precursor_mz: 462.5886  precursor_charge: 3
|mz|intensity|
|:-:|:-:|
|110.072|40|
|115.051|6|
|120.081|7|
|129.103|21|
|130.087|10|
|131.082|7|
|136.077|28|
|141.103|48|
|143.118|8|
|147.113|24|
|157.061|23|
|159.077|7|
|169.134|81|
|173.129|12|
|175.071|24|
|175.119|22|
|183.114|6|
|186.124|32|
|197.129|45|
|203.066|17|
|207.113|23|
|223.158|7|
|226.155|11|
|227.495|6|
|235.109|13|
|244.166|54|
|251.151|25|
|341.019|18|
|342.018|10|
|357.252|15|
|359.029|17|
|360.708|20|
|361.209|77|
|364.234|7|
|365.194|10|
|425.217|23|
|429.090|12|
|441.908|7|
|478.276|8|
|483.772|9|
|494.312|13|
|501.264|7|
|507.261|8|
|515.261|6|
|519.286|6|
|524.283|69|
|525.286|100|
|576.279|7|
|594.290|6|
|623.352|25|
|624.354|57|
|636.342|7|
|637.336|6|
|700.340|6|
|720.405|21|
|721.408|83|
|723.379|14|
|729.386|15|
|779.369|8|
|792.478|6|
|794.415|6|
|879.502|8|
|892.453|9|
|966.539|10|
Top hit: [+57.0215]-KYASSANLHLPK
Estimated probability: 70%
Lower-ranked matches: K[+57.0215]YASSANLHLPK, probability 15%
The site of the modification is ambiguous.
From protein: Alpha-1-antiproteinase (SERPINA1, P34955)
Location: 301-312
Organism: Bos taurus
Precursor neutral mass: 1384.744 Da
Peak labels (best match): {"y1": 147.113, "y2": 244.166, "y3": 357.252, "y4": 494.312, "y7": 792.478, "y8": 879.502, "y9": 966.539, "y9++": 483.772, "y10++": 519.286, "b1": 186.124, "b4": 507.261, "b5": 594.290, "b7": 779.369, "b8": 892.453, "b9++": 515.261, "y1-H2O": 129.103, "y1-NH3": 130.087, "y2-H2O": 226.155, "b5-H2O": 576.279, "int. LHL": 364.234, "int. NLH": 365.194, "int. NLHL": 478.276, "immonium H": 110.072, "immonium Y": 136.077}

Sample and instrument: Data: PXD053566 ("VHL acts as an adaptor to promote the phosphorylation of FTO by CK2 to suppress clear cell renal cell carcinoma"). The material is from Homo sapiens. The study asks how loss of the VHL E3 ligase drives clear cell renal cell carcinoma, and proposes that VHL binds the m6A demethylase FTO and acts as an adaptor for CK2 phosphorylation of FTO. Two proteomics runs are deposited, likely from interaction or phosphorylation analysis of cultured cells. The proteins had been digested by trypsin. Acquired on Q Exactive HF with HCD.